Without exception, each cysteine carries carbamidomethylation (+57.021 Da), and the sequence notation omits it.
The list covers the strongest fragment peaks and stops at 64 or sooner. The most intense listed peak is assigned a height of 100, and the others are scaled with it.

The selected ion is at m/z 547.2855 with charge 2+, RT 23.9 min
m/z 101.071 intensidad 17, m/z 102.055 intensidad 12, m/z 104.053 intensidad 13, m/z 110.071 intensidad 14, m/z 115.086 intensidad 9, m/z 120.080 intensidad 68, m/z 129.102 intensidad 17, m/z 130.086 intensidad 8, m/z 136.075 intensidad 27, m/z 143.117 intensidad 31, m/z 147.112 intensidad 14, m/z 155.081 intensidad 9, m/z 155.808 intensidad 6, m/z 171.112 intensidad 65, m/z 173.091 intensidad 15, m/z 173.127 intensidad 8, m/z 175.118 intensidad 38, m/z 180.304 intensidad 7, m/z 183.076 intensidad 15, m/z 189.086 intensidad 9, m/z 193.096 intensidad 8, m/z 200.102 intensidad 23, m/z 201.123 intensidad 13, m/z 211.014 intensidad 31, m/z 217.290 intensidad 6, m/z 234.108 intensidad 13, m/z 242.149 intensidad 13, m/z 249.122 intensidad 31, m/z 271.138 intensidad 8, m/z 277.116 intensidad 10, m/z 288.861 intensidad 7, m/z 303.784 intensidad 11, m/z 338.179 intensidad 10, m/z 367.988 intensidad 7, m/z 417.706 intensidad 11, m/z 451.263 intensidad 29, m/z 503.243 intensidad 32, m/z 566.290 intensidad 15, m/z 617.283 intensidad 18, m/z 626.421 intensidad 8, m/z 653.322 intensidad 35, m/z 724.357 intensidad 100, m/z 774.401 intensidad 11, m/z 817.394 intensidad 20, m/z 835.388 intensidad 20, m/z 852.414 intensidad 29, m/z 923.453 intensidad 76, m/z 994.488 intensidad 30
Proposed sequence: VAAQASDLYR
Certainty: 0.99
Other contenders: none found
Modified residues: none | Calculated mass: 1092.5564 Da | Precursor mass error: +0.1 ppm | Backbone bonds with an ion: 9 of 9 | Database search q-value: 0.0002
Ions assigned:
immonium Q 101.071
immonium Y 136.075
a2 143.117
b2 171.112
y1 175.118
internal AQ 200.102
b3 242.149
internal AAQ 271.138
y2 338.179
y7-H2O^2 417.706
y3 451.263
y4 566.290
y5 653.322
y6 724.357
y7-NH3 835.388
y7 852.414
y8 923.453
y9 994.488

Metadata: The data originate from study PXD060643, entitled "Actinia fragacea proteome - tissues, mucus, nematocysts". The sample originates from Actinia fragacea. Sample details: extract: SDT buffer protein extract, trypsin digest. Peptides were generated by digestion with trypsin. Mass spectrometer: Q Exactive HF.